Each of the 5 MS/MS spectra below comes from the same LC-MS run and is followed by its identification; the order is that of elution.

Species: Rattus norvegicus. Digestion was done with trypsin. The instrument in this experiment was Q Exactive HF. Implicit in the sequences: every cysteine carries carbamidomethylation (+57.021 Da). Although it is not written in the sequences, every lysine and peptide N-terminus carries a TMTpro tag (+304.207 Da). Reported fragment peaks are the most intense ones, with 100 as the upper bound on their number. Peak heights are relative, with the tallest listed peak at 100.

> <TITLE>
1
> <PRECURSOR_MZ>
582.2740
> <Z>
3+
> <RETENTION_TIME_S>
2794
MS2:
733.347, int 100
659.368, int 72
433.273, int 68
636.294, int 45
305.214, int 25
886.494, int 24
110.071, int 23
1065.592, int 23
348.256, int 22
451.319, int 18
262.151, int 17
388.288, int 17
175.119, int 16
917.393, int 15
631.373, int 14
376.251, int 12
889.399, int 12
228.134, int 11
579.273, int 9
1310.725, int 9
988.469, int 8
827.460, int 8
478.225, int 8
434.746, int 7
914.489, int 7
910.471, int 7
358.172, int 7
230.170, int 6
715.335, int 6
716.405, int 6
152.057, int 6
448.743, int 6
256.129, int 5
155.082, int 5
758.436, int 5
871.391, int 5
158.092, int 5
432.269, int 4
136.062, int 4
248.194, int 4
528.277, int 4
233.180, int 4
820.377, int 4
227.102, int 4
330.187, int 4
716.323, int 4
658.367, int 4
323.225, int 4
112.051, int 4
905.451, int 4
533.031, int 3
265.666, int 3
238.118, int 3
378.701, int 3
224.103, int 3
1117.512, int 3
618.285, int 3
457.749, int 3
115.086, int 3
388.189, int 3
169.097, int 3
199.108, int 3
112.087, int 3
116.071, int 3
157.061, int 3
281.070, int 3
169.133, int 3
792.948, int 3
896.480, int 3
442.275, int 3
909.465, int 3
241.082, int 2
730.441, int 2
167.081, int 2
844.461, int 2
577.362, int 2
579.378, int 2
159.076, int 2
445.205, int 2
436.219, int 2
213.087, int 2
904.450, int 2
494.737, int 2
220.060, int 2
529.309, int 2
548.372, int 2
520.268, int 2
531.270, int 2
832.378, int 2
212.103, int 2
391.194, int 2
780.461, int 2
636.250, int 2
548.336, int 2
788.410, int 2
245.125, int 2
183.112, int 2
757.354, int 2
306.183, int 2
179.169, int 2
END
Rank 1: AGPEVS[Phospho]SPGTSESR
Conf.: 90%
Runners-up: AGPEVSS[Phospho]PGTSESR (confidence 5%)
The site of the modification is ambiguous.
Precursor mass error: +0.0 ppm
Peak labels for the leading candidate: y1 at 175.119, y2 at 262.151, y3 at 391.194, y4 at 478.225, y5 at 579.273, y6 at 636.294, y7 at 733.347, y8 at 820.377, b1 at 376.251, b2 at 433.273, b4 at 659.368, b5 at 758.436, y1-NH3 at 158.092, y2-NH3 at 245.125, y6-H2O at 618.285, y7-H2O at 715.335, y7-NH3 at 716.323, y7-H2O++ at 358.172, y9-H3PO4 at 889.399, y9-H3PO4++ at 445.205, y10-H3PO4 at 988.469, y10-H3PO4++ at 494.737, y11-H3PO4 at 1117.512, b6-H3PO4 at 827.460, b7-H3PO4 at 914.489, a1 at 348.256, a4 at 631.373, a5 at 730.441, GP internal at 155.082, GT internal at 159.076, PE-CO internal at 199.108, PE internal at 227.102, PGT-H2O internal at 238.118, PGT internal at 256.129, R-NH3 immonium at 112.087, cleaved tag at 305.214

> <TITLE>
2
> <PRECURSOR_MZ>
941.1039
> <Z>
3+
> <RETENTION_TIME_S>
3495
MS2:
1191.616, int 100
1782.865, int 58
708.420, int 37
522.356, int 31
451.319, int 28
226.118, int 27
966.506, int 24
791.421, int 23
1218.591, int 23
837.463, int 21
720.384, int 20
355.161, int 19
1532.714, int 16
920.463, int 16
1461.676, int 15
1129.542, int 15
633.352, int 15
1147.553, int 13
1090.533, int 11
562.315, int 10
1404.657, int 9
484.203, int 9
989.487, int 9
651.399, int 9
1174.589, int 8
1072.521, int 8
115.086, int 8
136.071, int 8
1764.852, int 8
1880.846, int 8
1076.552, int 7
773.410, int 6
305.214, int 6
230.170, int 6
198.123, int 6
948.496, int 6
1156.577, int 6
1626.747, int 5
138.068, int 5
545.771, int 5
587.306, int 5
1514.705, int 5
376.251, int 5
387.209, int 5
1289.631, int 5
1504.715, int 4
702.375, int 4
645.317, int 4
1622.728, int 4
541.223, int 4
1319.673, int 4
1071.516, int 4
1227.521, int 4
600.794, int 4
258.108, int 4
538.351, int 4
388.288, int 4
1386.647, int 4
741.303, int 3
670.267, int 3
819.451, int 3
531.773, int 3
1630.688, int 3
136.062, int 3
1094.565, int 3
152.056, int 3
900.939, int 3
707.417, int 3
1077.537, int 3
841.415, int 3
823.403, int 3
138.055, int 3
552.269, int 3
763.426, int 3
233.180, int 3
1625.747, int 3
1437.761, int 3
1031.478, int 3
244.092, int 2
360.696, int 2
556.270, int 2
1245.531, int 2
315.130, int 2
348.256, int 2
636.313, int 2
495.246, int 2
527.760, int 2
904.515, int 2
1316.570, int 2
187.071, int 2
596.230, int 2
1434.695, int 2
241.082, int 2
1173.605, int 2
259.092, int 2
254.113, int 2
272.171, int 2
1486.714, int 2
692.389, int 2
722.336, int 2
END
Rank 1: AGEASAES[Phospho]TGAADGAPQEEGEAK
Conf.: 98%
Precursor mass error: -1.7 ppm
Peak labels: y1 at 451.319, y2 at 522.356, y3 at 651.399, y4 at 708.420, y5 at 837.463, y6 at 966.506, y7 at 1094.565, y8 at 1191.616, y10 at 1319.673, y11 at 1434.695, b1 at 376.251, b3 at 562.315, b4 at 633.352, b5 at 720.384, b6 at 791.421, b7 at 920.463, b10 at 1245.531, b11 at 1316.570, b15 at 1630.688, y5-H2O at 819.451, y6-H2O at 948.496, y7-H2O at 1076.552, y7-NH3 at 1077.537, y8-H2O at 1173.605, y8-NH3 at 1174.589, y8-H2O++ at 587.306, b5-H2O at 702.375, b6-H2O at 773.410, b8-H3PO4 at 989.487, b9-H3PO4 at 1090.533, b10-H3PO4 at 1147.553, b10-H2O at 1227.521, b11-H3PO4 at 1218.591, b12-H3PO4 at 1289.631, b13-H3PO4 at 1404.657, b14-H3PO4 at 1461.676, b15-H3PO4 at 1532.714, a1 at 348.256, a5 at 692.389, a6 at 763.426, GE internal at 187.071, PQ-CO internal at 198.123, PQ internal at 226.118, EE-H2O internal at 241.082, ADG internal at 244.092, QE internal at 258.108, EE internal at 259.092, GAAD internal at 315.130, PQE internal at 355.161, PQEE internal at 484.203, PQEEG internal at 541.223, PQEEGE internal at 670.267, cleaved tag at 305.214

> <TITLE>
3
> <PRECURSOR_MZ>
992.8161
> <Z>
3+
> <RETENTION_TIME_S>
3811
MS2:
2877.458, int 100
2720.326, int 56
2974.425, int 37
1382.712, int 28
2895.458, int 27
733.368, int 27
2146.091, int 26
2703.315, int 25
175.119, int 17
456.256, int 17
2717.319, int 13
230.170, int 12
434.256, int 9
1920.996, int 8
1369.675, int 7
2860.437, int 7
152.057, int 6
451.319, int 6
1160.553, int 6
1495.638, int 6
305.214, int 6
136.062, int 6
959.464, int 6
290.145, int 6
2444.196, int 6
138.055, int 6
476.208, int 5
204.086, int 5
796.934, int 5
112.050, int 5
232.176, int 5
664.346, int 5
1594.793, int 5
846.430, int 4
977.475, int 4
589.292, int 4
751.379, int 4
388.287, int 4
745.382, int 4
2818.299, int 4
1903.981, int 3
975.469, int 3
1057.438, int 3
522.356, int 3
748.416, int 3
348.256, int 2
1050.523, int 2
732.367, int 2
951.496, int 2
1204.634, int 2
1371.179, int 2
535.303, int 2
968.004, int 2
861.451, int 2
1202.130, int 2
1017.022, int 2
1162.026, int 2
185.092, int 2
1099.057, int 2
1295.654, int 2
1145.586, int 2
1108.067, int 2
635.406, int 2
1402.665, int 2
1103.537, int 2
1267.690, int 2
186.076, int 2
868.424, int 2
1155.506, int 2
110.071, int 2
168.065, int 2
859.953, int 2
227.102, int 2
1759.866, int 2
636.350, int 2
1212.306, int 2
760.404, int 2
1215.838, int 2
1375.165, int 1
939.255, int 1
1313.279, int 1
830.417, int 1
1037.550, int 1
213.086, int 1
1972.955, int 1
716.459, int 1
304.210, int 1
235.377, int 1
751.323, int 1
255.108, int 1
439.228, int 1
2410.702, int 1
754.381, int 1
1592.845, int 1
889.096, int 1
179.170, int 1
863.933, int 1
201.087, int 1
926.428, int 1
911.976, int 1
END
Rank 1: ETES[Phospho]PEPTEKGQETGVIGEDR
Conf.: 85%
Runners-up: ETESPEPT[Phospho]EKGQETGVIGEDR (confidence 10%)
The site of the modification is ambiguous.
Precursor mass error: +0.2 ppm
Peak labels for the leading candidate: y1 at 175.119, y2 at 290.145, y4 at 476.208, y5 at 589.292, y7 at 745.382, y8 at 846.430, y9 at 975.469, y10 at 1103.537, y11 at 1160.553, y12 at 1592.845, y12++ at 796.934, y13++ at 861.451, y14++ at 911.976, y17 at 2146.091, b1 at 434.256, b2 at 535.303, b3 at 664.346, b6 at 1057.438, y15-H2O++ at 951.496, y18-H3PO4++ at 1108.067, b4-H3PO4 at 733.368, b5-H3PO4 at 830.417, b6-H3PO4 at 959.464, b10-H3PO4++ at 859.953, b12-H3PO4 at 1903.981, b13-H3PO4++ at 1017.022, b16-H3PO4++ at 1145.586, b17-H3PO4++ at 1202.130, a3 at 636.350, cleaved tag at 305.214

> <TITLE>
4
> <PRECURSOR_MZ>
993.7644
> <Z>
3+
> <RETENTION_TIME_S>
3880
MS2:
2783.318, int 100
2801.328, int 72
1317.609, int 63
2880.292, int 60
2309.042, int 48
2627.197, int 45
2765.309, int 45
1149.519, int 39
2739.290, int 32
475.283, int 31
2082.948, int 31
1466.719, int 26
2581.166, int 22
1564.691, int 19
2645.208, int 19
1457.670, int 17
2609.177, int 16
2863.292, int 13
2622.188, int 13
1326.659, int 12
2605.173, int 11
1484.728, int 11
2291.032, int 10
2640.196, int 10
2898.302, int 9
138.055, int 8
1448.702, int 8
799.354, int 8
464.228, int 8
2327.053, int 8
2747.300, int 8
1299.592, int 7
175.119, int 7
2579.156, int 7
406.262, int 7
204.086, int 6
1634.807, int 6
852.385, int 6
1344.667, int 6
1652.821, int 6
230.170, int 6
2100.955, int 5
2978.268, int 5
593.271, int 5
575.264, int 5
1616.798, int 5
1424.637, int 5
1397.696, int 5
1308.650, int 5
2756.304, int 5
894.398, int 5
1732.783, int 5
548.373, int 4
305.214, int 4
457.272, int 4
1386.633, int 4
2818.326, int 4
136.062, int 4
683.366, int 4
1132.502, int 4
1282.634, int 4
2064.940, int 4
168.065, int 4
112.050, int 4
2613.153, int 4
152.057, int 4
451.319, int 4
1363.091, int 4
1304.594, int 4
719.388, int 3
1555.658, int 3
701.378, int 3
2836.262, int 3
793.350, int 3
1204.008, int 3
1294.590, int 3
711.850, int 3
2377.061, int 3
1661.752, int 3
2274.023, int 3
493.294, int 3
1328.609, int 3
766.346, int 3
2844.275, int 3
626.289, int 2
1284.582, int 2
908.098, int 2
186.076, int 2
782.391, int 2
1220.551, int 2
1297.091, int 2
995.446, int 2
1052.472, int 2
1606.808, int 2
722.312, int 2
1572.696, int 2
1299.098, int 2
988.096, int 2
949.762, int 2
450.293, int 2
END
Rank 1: TS[Phospho]PEPQREDAS[Phospho]PAPGTTAEEAMSR
Conf.: 99%
Precursor mass error: +0.8 ppm
Peak labels: y1 at 175.119, y4 at 464.228, y5 at 593.271, y6 at 722.312, y7 at 793.350, y8 at 894.398, y9 at 995.446, y10 at 1052.472, y11 at 1149.519, y11++ at 575.264, y12 at 1220.551, y13 at 1317.609, y15 at 1555.658, y22++ at 1204.008, b1 at 406.262, b4 at 799.354, b9 at 1424.637, y11-NH3 at 1132.502, y13-H2O at 1299.592, y14-H3PO4 at 1386.633, y15-H3PO4 at 1457.670, y16-H3PO4 at 1572.696, y20-H3PO4 at 2082.948, y22-H3PO4 at 2309.042, b2-H3PO4 at 475.283, b4-H3PO4 at 701.378, b9-H3PO4 at 1326.659, b10-H3PO4 at 1397.696, b11-H3PO4 at 1564.691, b12-H3PO4 at 1661.752, b13-H3PO4 at 1732.783, p-NH3+++ at 988.096, PQRED internal at 626.289, cleaved tag at 305.214

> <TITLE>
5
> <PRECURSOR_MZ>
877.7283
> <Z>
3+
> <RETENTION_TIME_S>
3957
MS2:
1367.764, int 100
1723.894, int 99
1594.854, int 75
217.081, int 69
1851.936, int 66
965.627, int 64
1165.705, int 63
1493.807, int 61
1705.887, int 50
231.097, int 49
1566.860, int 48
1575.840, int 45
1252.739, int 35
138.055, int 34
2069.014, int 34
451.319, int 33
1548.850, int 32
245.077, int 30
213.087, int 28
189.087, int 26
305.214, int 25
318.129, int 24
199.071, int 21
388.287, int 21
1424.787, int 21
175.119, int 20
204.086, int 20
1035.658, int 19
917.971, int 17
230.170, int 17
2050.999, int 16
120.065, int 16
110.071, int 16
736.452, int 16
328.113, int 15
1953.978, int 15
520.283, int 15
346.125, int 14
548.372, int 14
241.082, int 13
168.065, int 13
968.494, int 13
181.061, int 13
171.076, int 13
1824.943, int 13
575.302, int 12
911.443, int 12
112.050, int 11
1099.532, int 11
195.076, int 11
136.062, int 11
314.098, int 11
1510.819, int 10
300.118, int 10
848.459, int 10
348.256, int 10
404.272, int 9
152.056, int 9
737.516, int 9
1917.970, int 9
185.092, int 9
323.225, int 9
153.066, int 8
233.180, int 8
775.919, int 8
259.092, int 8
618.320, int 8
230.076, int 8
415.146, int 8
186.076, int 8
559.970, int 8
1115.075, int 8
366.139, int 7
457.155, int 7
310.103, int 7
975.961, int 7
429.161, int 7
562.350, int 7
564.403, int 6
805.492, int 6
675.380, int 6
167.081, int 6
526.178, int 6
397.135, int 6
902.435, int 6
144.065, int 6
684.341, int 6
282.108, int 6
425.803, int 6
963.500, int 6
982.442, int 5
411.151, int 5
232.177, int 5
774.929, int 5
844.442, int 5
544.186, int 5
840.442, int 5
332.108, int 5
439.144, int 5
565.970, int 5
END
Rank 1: KLDAESDGS[Phospho]TEETDESET
Conf.: 85%
Runners-up: KLDAESDGST[Phospho]EETDESET (confidence 15%)
The site of the modification is ambiguous.
Precursor mass error: +0.5 ppm
Peak labels for the leading candidate: y1 at 120.065, b1 at 737.516, b2++ at 425.803, b3 at 965.627, b5 at 1165.705, b6 at 1252.739, b7 at 1367.764, b8 at 1424.787, b11++ at 911.443, b12++ at 975.961, y2-H2O at 231.097, y3-H2O at 318.129, b7-H2O++ at 675.380, b9-H3PO4 at 1493.807, b10-H3PO4 at 1594.854, b11-H3PO4 at 1723.894, b11-H2O++ at 902.435, b13-H3PO4 at 1953.978, b14-H3PO4 at 2069.014, b15-H3PO4++ at 1099.532, ESD-H2O internal at 314.098, ETD-H2O internal at 328.113, ESD internal at 332.108, ETD internal at 346.125, cleaved tag at 305.214